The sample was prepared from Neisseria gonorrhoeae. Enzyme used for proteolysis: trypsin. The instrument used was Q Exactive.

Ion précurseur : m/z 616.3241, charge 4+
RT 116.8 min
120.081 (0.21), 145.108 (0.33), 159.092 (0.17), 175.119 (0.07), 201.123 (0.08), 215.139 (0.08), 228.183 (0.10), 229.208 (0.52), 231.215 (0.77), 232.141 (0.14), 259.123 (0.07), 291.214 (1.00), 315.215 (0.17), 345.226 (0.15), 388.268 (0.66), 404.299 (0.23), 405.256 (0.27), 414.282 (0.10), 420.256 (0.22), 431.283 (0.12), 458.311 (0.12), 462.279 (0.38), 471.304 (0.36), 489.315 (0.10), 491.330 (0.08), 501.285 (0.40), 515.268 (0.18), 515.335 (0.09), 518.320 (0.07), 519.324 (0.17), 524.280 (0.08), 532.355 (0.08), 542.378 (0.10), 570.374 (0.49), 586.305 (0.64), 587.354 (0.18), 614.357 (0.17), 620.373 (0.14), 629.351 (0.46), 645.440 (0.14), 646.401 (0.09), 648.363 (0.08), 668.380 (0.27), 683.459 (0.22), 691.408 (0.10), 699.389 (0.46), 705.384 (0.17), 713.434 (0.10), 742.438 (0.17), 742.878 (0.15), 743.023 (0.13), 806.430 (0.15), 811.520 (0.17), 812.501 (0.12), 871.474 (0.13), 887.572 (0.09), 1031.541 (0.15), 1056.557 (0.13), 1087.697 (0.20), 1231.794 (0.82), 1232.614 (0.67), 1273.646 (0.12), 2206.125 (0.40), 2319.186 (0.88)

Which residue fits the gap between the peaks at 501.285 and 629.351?
Gap of 128.066 observed, consistent with residue mass 128.059 for glutamine (Q).

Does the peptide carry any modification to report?
Yes, report an iTRAQ 4-plex tag on the N-terminus and an iTRAQ 4-plex tag on K21.

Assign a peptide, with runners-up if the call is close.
{"(itraq4)-AVWQLEQGASVAGTNTGWGNK(itraq4)": "99%"}

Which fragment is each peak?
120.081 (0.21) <unassigned>, 145.108 (0.33) <tag ion>, 159.092 (0.17) <imm(W)>, 175.119 (0.07) <unassigned>, 201.123 (0.08) <unassigned>, 215.139 (0.08) <unassigned>, 228.183 (0.10) <unassigned>, 229.208 (0.52) <unassigned>, 231.215 (0.77) <unassigned>, 232.141 (0.14) <unassigned>, 259.123 (0.07) <unassigned>, 291.214 (1.00) <y1>, 315.215 (0.17) <b2>, 345.226 (0.15) <unassigned>, 388.268 (0.66) <unassigned>, 404.299 (0.23) <unassigned>, 405.256 (0.27) <y2>, 414.282 (0.10) <unassigned>, 420.256 (0.22) <unassigned>, 431.283 (0.12) <unassigned>, 458.311 (0.12) <unassigned>, 462.279 (0.38) <y3>, 471.304 (0.36) <unassigned>, 489.315 (0.10) <unassigned>, 491.330 (0.08) <unassigned>, 501.285 (0.40) <b3>, 515.268 (0.18) <unassigned>, 515.335 (0.09) <unassigned>, 518.320 (0.07) <unassigned>, 519.324 (0.17) <unassigned>, 524.280 (0.08) <unassigned>, 532.355 (0.08) <unassigned>, 542.378 (0.10) <unassigned>, 570.374 (0.49) <unassigned>, 586.305 (0.64) <unassigned>, 587.354 (0.18) <unassigned>, 614.357 (0.17) <unassigned>, 620.373 (0.14) <unassigned>, 629.351 (0.46) <b4>, 645.440 (0.14) <unassigned>, 646.401 (0.09) <unassigned>, 648.363 (0.08) <y4>, 668.380 (0.27) <unassigned>, 683.459 (0.22) <unassigned>, 691.408 (0.10) <unassigned>, 699.389 (0.46) <unassigned>, 705.384 (0.17) <y5>, 713.434 (0.10) <unassigned>, 742.438 (0.17) <b5>, 742.878 (0.15) <unassigned>, 743.023 (0.13) <unassigned>, 806.430 (0.15) <y6>, 811.520 (0.17) <unassigned>, 812.501 (0.12) <unassigned>, 871.474 (0.13) <b6>, 887.572 (0.09) <unassigned>, 1031.541 (0.15) <unassigned>, 1056.557 (0.13) <b8>, 1087.697 (0.20) <unassigned>, 1231.794 (0.82) <unassigned>, 1232.614 (0.67) <unassigned>, 1273.646 (0.12) <unassigned>, 2206.125 (0.40) <unassigned>, 2319.186 (0.88) <unassigned>

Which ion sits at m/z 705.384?
It is y5 at m/z 705.384: the last 5 residues (GWGNK), charge 1+.

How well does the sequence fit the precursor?
The expected m/z is 616.3221, making the error +3.2 ppm.

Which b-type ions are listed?
b2, b3, b4, b5, b6 and b8.

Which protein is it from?
Major outer membrane protein P.IB (porB, P18195), residues 74 to 94; the same sequence is also encoded elsewhere (other genes: 45).